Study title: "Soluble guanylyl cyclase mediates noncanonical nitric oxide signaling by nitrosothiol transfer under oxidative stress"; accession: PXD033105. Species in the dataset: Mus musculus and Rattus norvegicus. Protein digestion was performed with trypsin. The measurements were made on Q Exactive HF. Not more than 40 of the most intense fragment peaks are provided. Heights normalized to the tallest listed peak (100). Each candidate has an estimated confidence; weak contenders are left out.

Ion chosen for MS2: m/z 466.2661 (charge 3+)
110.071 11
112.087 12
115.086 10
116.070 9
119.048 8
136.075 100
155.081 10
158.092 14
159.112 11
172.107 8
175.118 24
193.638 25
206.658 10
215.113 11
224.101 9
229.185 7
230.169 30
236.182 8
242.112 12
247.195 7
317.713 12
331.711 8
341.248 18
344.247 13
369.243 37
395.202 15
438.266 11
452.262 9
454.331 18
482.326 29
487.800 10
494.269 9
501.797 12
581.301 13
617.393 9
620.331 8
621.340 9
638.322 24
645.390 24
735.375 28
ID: [TMT6plex]-RLYPGSVYGR
Estimated confidence: almost certain
Modified residues: a TMT 6/10/11-plex tag on the N-terminus | Molecular formula: C61[13C]4H102N17[15N]O16 | Bonds covered: 7 of 9 | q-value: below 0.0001 | Neutral mass: 1395.776 Da | Order taken from the database: L2-Y3, Y8-G9
Ion assignments: y1 at 175.12, y3 at 395.20, y4 at 494.27, y5 at 581.30, y6 at 638.32, y7 at 735.38, b1^2+ at 193.64, b3^2+ at 331.71, b6^2+ at 452.26, b7^2+ at 501.80, y1-NH3 at 158.09, y2-NH3 at 215.11, b2-NH3 at 482.33, b3-NH3 at 645.39, internal-PG at 155.08, internal-PGS-H2O at 224.10, internal-PGS at 242.11, immonium R-NH3 at 112.09, immonium Y at 136.08, cleaved tag at 230.17